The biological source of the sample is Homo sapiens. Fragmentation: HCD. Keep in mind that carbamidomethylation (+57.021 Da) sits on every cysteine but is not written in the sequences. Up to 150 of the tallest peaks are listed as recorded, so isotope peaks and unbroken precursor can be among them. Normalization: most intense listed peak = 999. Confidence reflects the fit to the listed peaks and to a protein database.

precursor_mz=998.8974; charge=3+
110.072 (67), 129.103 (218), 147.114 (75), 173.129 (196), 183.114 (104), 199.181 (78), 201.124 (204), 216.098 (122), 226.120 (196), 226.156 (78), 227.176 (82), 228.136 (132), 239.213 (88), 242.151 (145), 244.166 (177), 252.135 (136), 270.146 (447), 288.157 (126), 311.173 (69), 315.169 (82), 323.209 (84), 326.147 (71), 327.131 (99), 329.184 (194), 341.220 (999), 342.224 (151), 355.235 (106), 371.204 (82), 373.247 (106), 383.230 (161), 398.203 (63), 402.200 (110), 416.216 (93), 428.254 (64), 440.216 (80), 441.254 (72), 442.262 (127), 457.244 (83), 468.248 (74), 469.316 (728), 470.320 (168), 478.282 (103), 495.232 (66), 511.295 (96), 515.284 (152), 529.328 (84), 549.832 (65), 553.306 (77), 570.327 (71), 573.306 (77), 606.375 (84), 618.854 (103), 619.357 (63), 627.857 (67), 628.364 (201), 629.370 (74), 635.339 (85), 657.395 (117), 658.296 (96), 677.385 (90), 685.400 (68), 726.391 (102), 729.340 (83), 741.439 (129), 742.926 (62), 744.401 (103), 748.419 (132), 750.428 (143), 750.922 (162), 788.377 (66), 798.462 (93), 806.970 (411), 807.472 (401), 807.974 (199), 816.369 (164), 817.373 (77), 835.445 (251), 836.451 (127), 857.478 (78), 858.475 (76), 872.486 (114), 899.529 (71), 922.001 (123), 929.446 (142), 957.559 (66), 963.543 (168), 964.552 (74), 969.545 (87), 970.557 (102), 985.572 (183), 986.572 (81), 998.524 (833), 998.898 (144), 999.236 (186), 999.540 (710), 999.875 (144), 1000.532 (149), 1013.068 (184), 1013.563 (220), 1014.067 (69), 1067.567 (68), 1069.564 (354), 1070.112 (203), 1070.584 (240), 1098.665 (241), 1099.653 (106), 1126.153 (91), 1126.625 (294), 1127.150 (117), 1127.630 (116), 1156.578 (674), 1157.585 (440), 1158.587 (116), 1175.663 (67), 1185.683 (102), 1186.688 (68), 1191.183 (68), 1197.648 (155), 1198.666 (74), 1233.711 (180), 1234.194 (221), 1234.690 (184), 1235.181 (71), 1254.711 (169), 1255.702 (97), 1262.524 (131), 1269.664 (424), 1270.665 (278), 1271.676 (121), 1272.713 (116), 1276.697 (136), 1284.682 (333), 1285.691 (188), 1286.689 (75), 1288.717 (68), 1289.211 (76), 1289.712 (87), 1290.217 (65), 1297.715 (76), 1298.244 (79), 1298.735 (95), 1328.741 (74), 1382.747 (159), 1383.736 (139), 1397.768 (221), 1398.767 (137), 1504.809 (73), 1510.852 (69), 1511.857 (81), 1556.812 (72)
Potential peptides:
* KLSSIQSQLLSSLNLLLSAYSAQAHPPK	very high
Elemental formula: C134H224N36O41
Calculated monoisotopic mass: 2993.6550 Da
Precursor error: +5.1 ppm
Explained intensity: 39%
Bonds covered: 16 of 27
Protein match: KN motif and ankyrin repeat domain-containing protein 4 (KANK4, Q5T7N3)
Organism: Homo sapiens
Measured neutral mass: 2993.670 Da
Assignments: 147.114 = y1 +K, 244.166 = y2 +P, 341.220 = y3 +P, 478.282 = y4 +H, 748.419 = y7 +AQA, 835.445 = y8 +S, 1156.578 = y11 +SAY, 1269.664 = y12 +L, 635.339 = y12++, 1382.747 = y13 +L, 657.395 = b6, 872.486 = b8 +SQ, 985.572 = b9 +L, 1098.665 = b10 +L, 549.832 = b10++, 1185.683 = b11 +S, 1272.713 = b12 +S, 750.428 = b14++ +LN, 806.970 = b15++ +L, 129.103 = y1-H2O, 226.156 = y2-H2O, 323.209 = y3-H2O, 1254.711 = b12-H2O, 627.857 = b12-H2O++, 798.462 = b15-NH3++, 998.898 = parent+++, 270.146 = int(LSS-H2O), 288.157 = int(LSS), 311.173 = int(SIQ-H2O), 315.169 = int(SLN), 329.184 = int(SIQ), 355.235 = int(QLL), 402.200 = int(SSLN), 416.216 = int(SSIQ), 428.254 = int(SLNL), 457.244 = int(IQSQ), 110.072 = H immonium, 342.224 = y3 13C, 807.472 = b15++ 13C, 807.974 = b15++ 13C2, 836.451 = y8 13C, 986.572 = b9 13C, 999.236 = parent+++ 13C, 1157.585 = y11 13C, 1158.587 = y11 13C2, 1186.688 = b11 13C, 1270.665 = y12 13C, 1271.676 = y12 13C2